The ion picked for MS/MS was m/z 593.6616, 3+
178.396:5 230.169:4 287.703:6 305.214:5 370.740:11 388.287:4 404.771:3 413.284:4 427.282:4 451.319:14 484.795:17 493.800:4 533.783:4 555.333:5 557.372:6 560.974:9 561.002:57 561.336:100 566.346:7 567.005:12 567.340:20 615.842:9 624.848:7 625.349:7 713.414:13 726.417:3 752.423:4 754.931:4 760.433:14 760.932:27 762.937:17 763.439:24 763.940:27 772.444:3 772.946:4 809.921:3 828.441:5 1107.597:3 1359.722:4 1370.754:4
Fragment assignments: y_1 +K[TMTpro] 451.319, y_2 +D 566.346, y_3 +F 713.414, y_4 +D 828.441, b_2^2 +[TMTpro]-LR 287.703, b_6^2 533.783, y_7-98 1107.597, b_2-17 557.372, b_4-98^2 370.740, b_5-98^2 427.282, b_6-98^2 484.795, b_8-98^2 615.842, precursor-98^3 561.002, cleaved tag 305.214, precursor-98^3+i 561.336
Leading candidate: [TMTpro]-LRPS[Phospho]LDFDK[TMTpro] - very strong, 99%
Share of listed intensity explained: 54%
Bond coverage: 5 of 8
Taxon: Homo sapiens
Measured neutral mass: 1777.963 Da

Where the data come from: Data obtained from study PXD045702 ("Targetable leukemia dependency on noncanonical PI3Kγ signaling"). The origin of the sample is Homo sapiens. The proteins had been digested by trypsin. Acquisition: HCD on Orbitrap Fusion Lumos.